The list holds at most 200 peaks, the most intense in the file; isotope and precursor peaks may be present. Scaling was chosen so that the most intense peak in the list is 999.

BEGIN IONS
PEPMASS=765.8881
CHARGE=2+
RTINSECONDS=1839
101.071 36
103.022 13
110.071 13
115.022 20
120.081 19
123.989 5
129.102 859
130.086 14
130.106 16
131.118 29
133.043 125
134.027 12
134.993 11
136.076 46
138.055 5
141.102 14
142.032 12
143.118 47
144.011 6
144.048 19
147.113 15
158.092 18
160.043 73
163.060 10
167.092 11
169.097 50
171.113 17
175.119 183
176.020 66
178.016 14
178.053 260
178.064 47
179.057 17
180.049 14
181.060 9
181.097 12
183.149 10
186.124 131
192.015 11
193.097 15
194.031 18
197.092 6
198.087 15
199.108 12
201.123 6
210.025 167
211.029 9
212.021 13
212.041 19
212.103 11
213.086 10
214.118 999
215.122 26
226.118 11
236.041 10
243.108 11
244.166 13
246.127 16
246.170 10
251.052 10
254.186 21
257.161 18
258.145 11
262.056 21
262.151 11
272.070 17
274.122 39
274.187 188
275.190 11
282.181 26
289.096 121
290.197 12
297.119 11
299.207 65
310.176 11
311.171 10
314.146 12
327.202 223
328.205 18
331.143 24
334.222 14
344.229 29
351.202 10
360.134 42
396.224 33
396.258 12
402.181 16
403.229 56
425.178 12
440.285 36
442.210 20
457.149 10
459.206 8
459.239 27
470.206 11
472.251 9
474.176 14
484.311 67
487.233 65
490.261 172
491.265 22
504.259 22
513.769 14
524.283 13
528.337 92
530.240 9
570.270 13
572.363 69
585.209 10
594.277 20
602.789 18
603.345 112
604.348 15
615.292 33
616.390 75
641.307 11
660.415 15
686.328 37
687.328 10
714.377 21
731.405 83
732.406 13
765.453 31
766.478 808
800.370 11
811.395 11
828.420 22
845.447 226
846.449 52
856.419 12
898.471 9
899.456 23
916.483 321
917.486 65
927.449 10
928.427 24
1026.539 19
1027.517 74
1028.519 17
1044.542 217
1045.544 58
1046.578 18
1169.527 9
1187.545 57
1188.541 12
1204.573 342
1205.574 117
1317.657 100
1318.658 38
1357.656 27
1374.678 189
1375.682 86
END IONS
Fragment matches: y_1 +R 175.119; y_2 +V 274.187; y_3 +E 403.229; y_4 +S 490.261; y_5 +L 603.345; y_6 +Q 731.405; y_7 +N 845.447; y_8 +A 916.483; y_9 +Q 1044.542; y_10 +C(+57.02) 1204.573; y_10^2+ 602.789; y_11 +L 1317.657; y_12 +G 1374.678; b_2 +(+57.02)-VG 214.118; b_3 +L 327.202; b_4 +C(+57.02) 487.233; b_5 +Q 615.292; b_6 +A 686.328; b_7 +N 800.370; b_8 +Q 928.427; y_1-NH3 158.092; y_2-NH3 257.161; y_4-H2O 472.251; y_6-NH3 714.377; y_7-NH3 828.420; y_8-H2O 898.471; y_8-NH3 899.456; y_9-H2O 1026.539; y_9-NH3 1027.517; y_9-H2O^2+ 513.769; y_10-NH3 1187.545; y_10-NH3^2+ 594.277; y_12-NH3 1357.656; a_1 129.102; a_2 186.124; a_3 299.207; a_4 459.239; int(GL-CO) 143.118; int(GL) 171.113; int(LS) 201.123; int(NQ) 243.108; int(LC(+57.02)-CO) 246.127; int(LC(+57.02)) 274.122; int(C(+57.02)Q) 289.096; int(QAN) 314.146; int(GLC(+57.02)) 331.143; int(C(+57.02)QA) 360.134; int(LC(+57.02)Q) 402.181; int(C(+57.02)QAN) 474.176; immonium Q 101.071; immonium C(cam) 133.043; a_1 isotope 130.106; b_2 isotope 215.122; y_2 isotope 275.190; b_3 isotope 328.205; y_4 isotope 491.265; y_5 isotope 604.348; b_6 isotope 687.328; y_6 isotope 732.406; y_7 isotope 846.449; y_8 isotope 917.486; y_9-NH3 isotope 1028.519; y_9 isotope 1045.544; y_10-NH3 isotope 1188.541; y_10 isotope 1205.574; y_11 isotope 1318.658; y_12 isotope 1375.682
Proposed sequence: (+57.02)-VGLC(+57.02)QANQLSEVR
Probability correct: 0.90
PTMs: carbamidomethylation on the N-terminus and carbamidomethylation on C4; Elemental formula: C62H107N21O22S; Intensity explained: 68%; Backbone bonds with an ion: 12 of 12; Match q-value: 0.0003; Protein: VWFD domain-containing protein (BOX15_Mlig008746g5, A0A267G4B8); Taxon: Macrostomum lignano; Observed mass: 1529.762 Da

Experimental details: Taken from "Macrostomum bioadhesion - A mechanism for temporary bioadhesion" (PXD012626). The sample material stems from Macrostomum lignano. Sample conditions: strain: DV1; material: adhesive footprints. The sample was digested using trypsin. The peptide ions were fragmented by HCD; the mass spectrometer was Q Exactive.